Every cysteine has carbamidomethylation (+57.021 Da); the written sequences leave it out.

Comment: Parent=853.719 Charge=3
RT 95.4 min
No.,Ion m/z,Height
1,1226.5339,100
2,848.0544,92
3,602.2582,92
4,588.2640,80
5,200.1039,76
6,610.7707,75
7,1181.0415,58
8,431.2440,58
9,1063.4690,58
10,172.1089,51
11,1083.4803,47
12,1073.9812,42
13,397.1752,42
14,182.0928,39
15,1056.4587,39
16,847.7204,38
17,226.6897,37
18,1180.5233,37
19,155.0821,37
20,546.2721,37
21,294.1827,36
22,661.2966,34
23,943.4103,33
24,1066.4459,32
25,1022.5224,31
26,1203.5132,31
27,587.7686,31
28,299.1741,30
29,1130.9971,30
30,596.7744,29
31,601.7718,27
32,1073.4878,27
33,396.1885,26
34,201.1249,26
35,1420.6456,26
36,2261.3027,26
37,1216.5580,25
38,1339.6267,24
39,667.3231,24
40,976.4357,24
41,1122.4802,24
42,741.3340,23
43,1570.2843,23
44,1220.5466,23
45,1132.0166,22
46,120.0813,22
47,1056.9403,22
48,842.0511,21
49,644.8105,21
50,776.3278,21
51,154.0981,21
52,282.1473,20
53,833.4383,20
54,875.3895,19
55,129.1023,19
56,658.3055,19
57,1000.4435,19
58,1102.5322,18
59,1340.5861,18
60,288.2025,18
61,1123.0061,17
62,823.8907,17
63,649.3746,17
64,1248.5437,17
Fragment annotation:
imm F	120.0813
y1-H2O	129.1023
a2	172.1089
b2-H2O	182.0928
b2	200.1039
int. LS	201.1249
b3-NH3	282.1473
y2	294.1827
b3	299.1741
b4-H2O	396.1885
b4-NH3	397.1752
y3	431.2440
y4	546.2721
b11-H2O(2+)	601.7718
b11-NH3(2+)	602.2582
b11(2+)	610.7707
b12-H2O(2+)	658.3055
y5	661.2966
b12(2+)	667.3231
y6	776.3278
p-H2O(3+)	847.7204
p-NH3(3+)	848.0544
y7	875.3895
y16(2+)	943.4103
y8	976.4357
b19-NH3(2+)	1056.4587
y9	1063.4690
b10-NH3	1066.4459
y18(2+)	1073.4878
y18(2+) isotope	1073.9812
b10	1083.4803
y19-NH3(2+)	1122.4802
y19(2+)	1130.9971
y20(2+)	1180.5233
b11-NH3	1203.5132
b11	1220.5466
y10	1226.5339
y11	1339.6267
Peptide call: QAVDFLSNEGHIYSTVDDDHFK with a sodium ion in place of a proton (+21.982 Da) (unlocalised)
Assignment confidence: 90%
Source protein: Replication protein A 32 kDa subunit (RPA2, P15927)
Protein's organism: Homo sapiens

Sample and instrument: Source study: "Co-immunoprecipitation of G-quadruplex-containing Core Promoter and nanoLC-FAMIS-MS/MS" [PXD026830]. This sample is of Homo sapiens origin. Experimental condition: strain: HEK293T; material: nuclear extract; extract: pull-down with biotinylated G4-containing core promoter DNA; treatment: vehicle (DMSO). Protease used: trypsin. Peptides were fragmented with HCD and the spectra were recorded on Orbitrap Exploris 480.